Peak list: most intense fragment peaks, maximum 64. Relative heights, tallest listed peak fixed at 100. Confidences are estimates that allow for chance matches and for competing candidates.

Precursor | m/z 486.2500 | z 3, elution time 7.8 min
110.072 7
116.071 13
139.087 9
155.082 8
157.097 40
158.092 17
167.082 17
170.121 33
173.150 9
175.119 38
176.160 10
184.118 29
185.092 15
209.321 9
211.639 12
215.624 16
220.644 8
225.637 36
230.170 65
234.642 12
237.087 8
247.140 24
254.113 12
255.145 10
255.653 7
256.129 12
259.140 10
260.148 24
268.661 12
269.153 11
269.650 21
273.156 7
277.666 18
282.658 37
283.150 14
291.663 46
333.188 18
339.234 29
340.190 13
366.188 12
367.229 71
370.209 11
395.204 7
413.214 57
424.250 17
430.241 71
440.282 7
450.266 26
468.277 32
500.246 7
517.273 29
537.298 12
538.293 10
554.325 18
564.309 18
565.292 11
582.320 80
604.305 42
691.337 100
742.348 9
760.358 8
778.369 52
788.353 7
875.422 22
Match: [TMT6plex]-HTNPSSSSPGTR [99%]
Mods: a TMT 6/10/11-plex tag on the N-terminus; Species: Homo sapiens; Observed mass: 1455.728 Da
Fragment ions:
H immonium: 110.072
int. PG: 155.082
int. PS-CO: 157.097
y1-NH3: 158.092
int. PS-H2O: 167.082
y1: 175.119
b1++: 184.118
int. PS: 185.092
y4++: 215.624
b2-H2O++: 225.637
whole tag: 230.170
b2++: 234.642
int. PGT: 256.129
y5++: 259.140
b3-H2O++: 282.658
b3-NH3++: 283.150
b3++: 291.663
y3: 333.188
a1: 339.234
b4++: 340.190
b1: 367.229
y4-NH3: 413.214
y4: 430.241
a2: 440.282
b2-H2O: 450.266
b2: 468.277
y5-NH3: 500.246
y5: 517.273
a3: 554.325
b3-H2O: 564.309
b3-NH3: 565.292
b3: 582.320
y6: 604.305
y7: 691.337
y8-H2O: 760.358
y8: 778.369
y9: 875.422

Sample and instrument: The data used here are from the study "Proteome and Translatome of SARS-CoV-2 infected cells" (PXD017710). Species of origin: Homo sapiens. Experimental condition: run type: fraction series; material: cells; fraction: 8. The enzyme used for digestion was trypsin. Instrument and fragmentation method: Q Exactive HF, HCD.